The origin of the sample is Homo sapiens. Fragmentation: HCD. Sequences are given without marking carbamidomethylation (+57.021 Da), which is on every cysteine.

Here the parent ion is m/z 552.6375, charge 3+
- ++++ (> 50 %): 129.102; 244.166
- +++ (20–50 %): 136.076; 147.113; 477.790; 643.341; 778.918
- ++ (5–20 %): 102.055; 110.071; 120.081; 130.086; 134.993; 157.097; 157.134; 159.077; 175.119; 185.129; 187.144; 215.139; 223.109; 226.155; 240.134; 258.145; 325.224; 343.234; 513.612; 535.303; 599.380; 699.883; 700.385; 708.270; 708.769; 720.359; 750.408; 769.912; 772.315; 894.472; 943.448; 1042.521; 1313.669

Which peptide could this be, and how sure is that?
VGTITDDVRVQEVPK
Assignment confidence: very strong
Competing matches: none found

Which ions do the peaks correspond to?
a2 = 129.102 | y2 = 244.166 | y11++ = 643.341 | y14++ = 778.918 | y1 = 147.113 | y8++ = 477.790 | TI-CO internal = 187.144 | y2-H2O = 226.155 | b3 = 258.145 | y1-NH3 = 130.086 | b3-H2O = 240.134 | y12++ 13C = 700.385 | y13++ = 750.408 | y12++ = 699.883 | y14-H2O++ = 769.912 | b12 = 1313.669 | b2 = 157.097 | y3-H2O = 325.224 | y3 = 343.234 | TI internal = 215.139 | immonium E = 102.055 | y9++ = 535.303 | GT internal = 159.077

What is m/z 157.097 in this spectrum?
You are looking at b2 at m/z 157.097, which corresponds to the first 2 residues (VG), charge 1+.

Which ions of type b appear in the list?
b2, b3 and b12.

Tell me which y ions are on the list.
y1, y2, y3, y8, y9, y11, y12, y13 and y14.